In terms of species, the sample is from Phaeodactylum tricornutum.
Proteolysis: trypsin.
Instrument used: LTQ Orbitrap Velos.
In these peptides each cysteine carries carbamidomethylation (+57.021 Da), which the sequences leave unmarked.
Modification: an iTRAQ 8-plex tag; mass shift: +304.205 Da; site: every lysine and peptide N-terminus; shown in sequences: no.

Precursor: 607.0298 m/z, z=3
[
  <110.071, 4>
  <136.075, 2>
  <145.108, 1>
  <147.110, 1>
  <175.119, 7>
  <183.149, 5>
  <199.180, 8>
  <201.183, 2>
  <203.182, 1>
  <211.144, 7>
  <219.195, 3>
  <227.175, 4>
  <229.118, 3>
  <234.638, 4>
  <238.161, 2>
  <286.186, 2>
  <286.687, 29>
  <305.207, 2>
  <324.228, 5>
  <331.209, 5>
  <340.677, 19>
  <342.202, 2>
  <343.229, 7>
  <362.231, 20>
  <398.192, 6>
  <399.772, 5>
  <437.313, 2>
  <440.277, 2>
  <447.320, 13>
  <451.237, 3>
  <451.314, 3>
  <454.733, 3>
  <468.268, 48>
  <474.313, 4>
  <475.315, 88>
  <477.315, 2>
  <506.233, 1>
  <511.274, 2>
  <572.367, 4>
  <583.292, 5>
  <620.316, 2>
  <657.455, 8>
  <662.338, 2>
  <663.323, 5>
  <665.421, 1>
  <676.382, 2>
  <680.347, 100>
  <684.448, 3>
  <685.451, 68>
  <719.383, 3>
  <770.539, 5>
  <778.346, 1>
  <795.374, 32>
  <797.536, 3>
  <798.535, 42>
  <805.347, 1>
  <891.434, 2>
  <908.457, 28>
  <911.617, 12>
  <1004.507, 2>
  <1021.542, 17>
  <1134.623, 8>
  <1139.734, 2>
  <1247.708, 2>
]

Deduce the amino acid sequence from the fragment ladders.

A neutral mass of 1818.068 Da follows from the precursor at m/z 607.0298 with charge 3+.

We read the y series from the C-terminus, starting from water plus a proton (19.018):
y1 175.119: +156.101 = R
y(n) 331.209: +156.090 = a gap consistent with R, or G + V
y(n) 468.268: +137.059 = H
y(n) 583.292: +115.024 = D
y(n) 680.347: +97.055 = P
y(n) 795.374: +115.027 = D
y(n) 908.457: +113.083 = L/I
y(n) 1021.542: +113.085 = L/I
y(n) 1134.623: +113.081 = L/I
y(n) 1247.708: +113.085 = L/I
How far from the last y ion to MH+? 571.37 = a gap that this step does not resolve

b series, read from the N-terminus, beginning at a proton (1.007):
b1 362.231: +361.224 = G with the terminal +304.21
b2 475.315: +113.084 = L/I
b3 572.367: +97.052 = P
b4 685.451: +113.084 = L/I
b5 798.535: +113.084 = L/I
b6 911.617: +113.082 = L/I
b8 1139.734: +228.117 = a gap consistent with D + L/I, or E + V

These singly charged ions give only part of the sequence: GLPLLLLDPDH[156.090 Da]R. L is written for L/I.

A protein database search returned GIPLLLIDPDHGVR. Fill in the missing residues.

156.090 = GV (calculated 156.090)
Peptide mass: 1818.067 Da (calculated).

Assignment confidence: high
Peak assignments: 110.07 H immonium, 175.12 y1, 183.15 int. IP-CO, 199.18 int. LL-CO, 211.14 int. IP, 227.18 int. LL, 229.12 int. ID, 234.64 y4^2, 324.23 int. IPL, 331.21 y3, 340.68 y6^2, 342.20 int. LID, 362.23 b1, 398.19 y7^2, 437.31 int. IPLL, 447.32 a2, 451.24 y4-NH3, 454.73 y8^2, 468.27 y4, 475.32 b2, 506.23 int. PDHGV, 511.27 y9^2, 572.37 b3, 583.29 y5, 657.46 a4, 662.34 y6-H2O, 663.32 y6-NH3, 665.42 int. PLLLID, 680.35 y6, 685.45 b4, 770.54 a5, 778.35 y7-NH3, 795.37 y7, 798.54 b5, 891.43 y8-NH3, 908.46 y8, 911.62 b6, 1004.51 y9-NH3, 1021.54 y9, 1134.62 y10, 1139.73 b8, 1247.71 y11